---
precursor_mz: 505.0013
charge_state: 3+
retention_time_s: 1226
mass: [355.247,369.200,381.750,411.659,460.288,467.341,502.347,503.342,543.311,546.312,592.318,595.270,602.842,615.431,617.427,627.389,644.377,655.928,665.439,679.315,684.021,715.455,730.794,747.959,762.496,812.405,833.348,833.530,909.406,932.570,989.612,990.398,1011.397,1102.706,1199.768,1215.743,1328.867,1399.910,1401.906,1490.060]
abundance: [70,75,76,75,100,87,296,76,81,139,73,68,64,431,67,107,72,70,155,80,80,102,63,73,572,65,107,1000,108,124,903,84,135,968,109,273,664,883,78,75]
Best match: IALILGVAFLARKK
Est. probability: 0.99
Modifications: none | Theoretical neutral mass: 1511.9916 Da | Cleavages seen: 8 of 13 | Protein's organism: Mus musculus | Measured neutral mass: 1511.982 Da | Stretches of unproven order: G6-V7, A11-K14
Peak assignments:
* 381.750 = y6^2
* 502.347 = y4
* 615.431 = y5
* 762.496 = y6
* 833.530 = y7
* 989.612 = y9
* 1102.706 = y10
* 1328.867 = y12
* 1399.910 = y13

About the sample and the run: Species sampled: Mus musculus. The peptides were measured without protease digestion. Acquisition was done on timsTOF Pro.